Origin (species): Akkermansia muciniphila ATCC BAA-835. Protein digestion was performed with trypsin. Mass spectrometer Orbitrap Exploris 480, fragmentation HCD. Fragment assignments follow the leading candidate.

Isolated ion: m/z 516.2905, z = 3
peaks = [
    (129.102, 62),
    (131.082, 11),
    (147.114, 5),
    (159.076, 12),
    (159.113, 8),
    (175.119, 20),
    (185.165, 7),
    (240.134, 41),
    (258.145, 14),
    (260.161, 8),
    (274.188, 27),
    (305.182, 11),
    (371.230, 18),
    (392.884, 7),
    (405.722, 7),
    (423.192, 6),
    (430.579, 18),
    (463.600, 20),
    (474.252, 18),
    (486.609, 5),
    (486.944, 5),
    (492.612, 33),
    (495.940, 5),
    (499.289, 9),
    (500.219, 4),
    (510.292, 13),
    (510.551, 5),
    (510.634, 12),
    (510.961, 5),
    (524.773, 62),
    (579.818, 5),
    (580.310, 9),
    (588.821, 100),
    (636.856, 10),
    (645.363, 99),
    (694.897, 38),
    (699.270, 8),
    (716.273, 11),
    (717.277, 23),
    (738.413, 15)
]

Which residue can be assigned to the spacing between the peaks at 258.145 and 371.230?
The spacing of 113.085 matches leucine or isoleucine (L/I), whose residue mass is 113.084.

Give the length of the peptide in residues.
A total of 13 residues.

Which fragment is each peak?
- y1, 175.119
- y6^2, 405.722
- y7^2, 474.252
- y8^2, 524.773
- y9^2, 588.821
- y10^2, 645.363
- y10^3, 430.579
- y11^2, 694.897
- y11^3, 463.600
- y12^2, 738.413
- y12^3, 492.612
- b2, 159.076
- b3, 258.145
- b4, 371.230
- y9-H2O^2, 579.818
- y9-NH3^2, 580.310
- y10-NH3^2, 636.856
- b3-H2O, 240.134
- a2, 131.082
- precursor-H2O^3, 510.292

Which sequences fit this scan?
  ASVIKTHHNRVER (0.99)